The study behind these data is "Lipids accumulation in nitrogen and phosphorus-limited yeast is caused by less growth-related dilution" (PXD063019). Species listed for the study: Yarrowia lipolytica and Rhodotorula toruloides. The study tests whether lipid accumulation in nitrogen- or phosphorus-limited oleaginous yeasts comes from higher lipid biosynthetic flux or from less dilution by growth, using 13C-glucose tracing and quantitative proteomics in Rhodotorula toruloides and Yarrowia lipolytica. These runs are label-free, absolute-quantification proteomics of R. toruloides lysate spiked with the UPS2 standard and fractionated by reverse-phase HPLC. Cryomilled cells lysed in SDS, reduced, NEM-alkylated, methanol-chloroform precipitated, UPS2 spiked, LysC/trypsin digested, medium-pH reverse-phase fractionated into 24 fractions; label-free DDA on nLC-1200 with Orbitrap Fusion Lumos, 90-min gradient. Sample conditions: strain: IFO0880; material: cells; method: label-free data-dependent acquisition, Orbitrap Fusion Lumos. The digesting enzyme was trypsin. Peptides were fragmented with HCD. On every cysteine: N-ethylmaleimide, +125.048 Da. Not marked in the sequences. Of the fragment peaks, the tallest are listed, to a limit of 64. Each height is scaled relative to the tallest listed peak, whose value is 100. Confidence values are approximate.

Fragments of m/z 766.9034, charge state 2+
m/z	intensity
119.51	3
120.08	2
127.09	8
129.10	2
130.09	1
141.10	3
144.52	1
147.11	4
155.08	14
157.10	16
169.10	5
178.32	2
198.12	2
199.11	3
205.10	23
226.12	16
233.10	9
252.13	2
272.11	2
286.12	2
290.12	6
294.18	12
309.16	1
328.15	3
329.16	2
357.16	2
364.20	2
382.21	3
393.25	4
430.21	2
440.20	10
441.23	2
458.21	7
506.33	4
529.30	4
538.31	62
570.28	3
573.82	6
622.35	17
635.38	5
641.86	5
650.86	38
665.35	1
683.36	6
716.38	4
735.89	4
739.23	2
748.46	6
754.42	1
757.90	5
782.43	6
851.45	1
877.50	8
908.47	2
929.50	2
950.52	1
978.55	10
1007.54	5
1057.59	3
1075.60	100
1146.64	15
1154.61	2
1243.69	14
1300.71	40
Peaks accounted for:
| m/z | ion |
|---|---|
| 147.11 | y1 |
| 294.18 | y2 |
| 393.25 | y3 |
| 506.33 | y4 |
| 635.38 | y5 |
| 748.46 | y6 |
| 877.50 | y7 |
| 978.55 | y8 |
| 1075.60 | y9 |
| 538.31 | y9^2 |
| 1146.64 | y10 |
| 573.82 | y10^2 |
| 1243.69 | y11 |
| 622.35 | y11^2 |
| 1300.71 | y12 |
| 650.86 | y12^2 |
| 716.38 | y13^2 |
| 233.10 | b2 |
| 290.12 | b3 |
| 458.21 | b5 |
| 129.10 | y1-H2O |
| 130.09 | y1-NH3 |
| 1057.59 | y9-H2O |
| 529.30 | y9-H2O^2 |
| 641.86 | y12-H2O^2 |
| 272.11 | b3-H2O |
| 440.20 | b5-H2O |
| 205.10 | a2 |
| 430.21 | a5 |
| 757.90 | prec-H2O^2 |
| 127.09 | int GP-CO |
| 141.10 | int PA-CO |
| 155.08 | int GP |
| 169.10 | int PA |
| 199.11 | int PT |
| 226.12 | int GPA |
| 286.12 | int MGP |
| 328.15 | int PTE |
| 357.16 | int MGPA |
| 441.23 | int PTEI |
| 570.28 | int PTEIE |
| 683.36 | int PTEIEL |
| 120.08 | Imm-F |
Potential peptides:
  TMGPAPTEIELVFK: 0.99
Modifications: none; Molecular formula: C70H113N15O21S; Intensity explained: 89%; Bond coverage: 13 of 13; Observed mass: 1531.792 Da; Residues whose order the peaks leave open: none